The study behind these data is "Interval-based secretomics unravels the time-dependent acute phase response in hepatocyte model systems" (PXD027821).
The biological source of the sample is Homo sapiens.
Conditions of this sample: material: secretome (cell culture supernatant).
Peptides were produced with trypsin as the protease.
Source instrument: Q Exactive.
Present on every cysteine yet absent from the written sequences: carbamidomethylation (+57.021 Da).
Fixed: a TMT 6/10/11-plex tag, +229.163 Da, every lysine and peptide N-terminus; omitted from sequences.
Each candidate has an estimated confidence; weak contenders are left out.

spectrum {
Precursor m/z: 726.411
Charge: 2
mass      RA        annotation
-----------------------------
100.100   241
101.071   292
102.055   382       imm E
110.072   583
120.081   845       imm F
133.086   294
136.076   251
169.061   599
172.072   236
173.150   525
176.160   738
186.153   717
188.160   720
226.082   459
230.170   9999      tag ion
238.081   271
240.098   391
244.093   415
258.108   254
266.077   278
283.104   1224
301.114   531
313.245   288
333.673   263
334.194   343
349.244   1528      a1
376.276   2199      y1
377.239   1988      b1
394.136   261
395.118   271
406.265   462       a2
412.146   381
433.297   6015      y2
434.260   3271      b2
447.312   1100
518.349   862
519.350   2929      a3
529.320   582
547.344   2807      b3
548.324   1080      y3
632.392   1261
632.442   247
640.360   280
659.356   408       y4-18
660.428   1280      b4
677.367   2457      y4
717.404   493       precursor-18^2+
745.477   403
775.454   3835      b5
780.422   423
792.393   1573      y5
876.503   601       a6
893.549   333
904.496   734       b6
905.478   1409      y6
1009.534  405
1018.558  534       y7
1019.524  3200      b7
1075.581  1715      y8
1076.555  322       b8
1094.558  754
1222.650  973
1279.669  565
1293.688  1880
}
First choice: FGLLDEDGK
ID confidence: 0.99
Close rivals: none close
PTMs: only the fixed ones
Elemental formula: C60[13C]8H108N12[15N]2O20
Share of listed intensity explained: 71%
Cleavages seen: 8 of 8
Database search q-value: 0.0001
Measured neutral mass: 1450.807 Da
Residues the ladder does not order: none